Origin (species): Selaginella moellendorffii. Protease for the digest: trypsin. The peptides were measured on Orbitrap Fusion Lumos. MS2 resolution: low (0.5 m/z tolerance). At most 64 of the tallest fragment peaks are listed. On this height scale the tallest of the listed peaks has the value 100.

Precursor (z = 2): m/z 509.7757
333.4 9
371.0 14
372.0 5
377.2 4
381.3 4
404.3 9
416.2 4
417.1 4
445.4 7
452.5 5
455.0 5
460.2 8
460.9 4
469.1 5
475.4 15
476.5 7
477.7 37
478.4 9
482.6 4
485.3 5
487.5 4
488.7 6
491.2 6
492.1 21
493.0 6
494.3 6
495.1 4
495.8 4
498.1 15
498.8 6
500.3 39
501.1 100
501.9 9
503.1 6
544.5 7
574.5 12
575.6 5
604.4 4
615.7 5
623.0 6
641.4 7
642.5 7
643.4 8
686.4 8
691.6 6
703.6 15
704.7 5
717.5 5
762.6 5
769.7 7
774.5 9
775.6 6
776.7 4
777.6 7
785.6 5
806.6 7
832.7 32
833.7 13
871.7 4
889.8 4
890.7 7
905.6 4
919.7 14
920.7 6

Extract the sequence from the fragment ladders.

The precursor m/z of 509.7757 at charge 2+ translates to a neutral mass of 1017.537 Da.

Here is the y series, read from the C-terminus and starting from water plus a proton (19.018):
y 333.4: +314.4 = tentatively K/Q + W, order unknown
y 404.3: +70.9 = A
y 475.4: +71.1 = A
y 574.5: +99.1 = V
y 703.6: +129.1 = E
y 832.7: +129.1 = E
y 919.7: +87.0 = S
Final y -> MH+: 98.8 = V

The b ladder begins at 1.007 (a proton) and is read from the N-terminus:
b 445.4: +444.4 = a stretch that the mass alone does not identify
b 544.5: +99.1 = V

Combined: VSEEVAA[gap 314.4]. These steps give only the mass of each gap.

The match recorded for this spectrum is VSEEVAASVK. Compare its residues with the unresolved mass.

314.4 = SVK (calculated 314.195)
The peptide's calculated mass is 1017.534 Da.

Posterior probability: 0.99
Peak identities: 333.4 y(3) | 404.3 y(4) | 475.4 y(5) | 574.5 y(6) | 703.6 y(7) | 832.7 y(8) | 919.7 y(9) | 445.4 b(4) | 544.5 b(5) | 501.1 prec-18(2+) | 575.6 y(6) M+1 | 704.7 y(7) M+1 | 833.7 y(8) M+1 | 920.7 y(9) M+1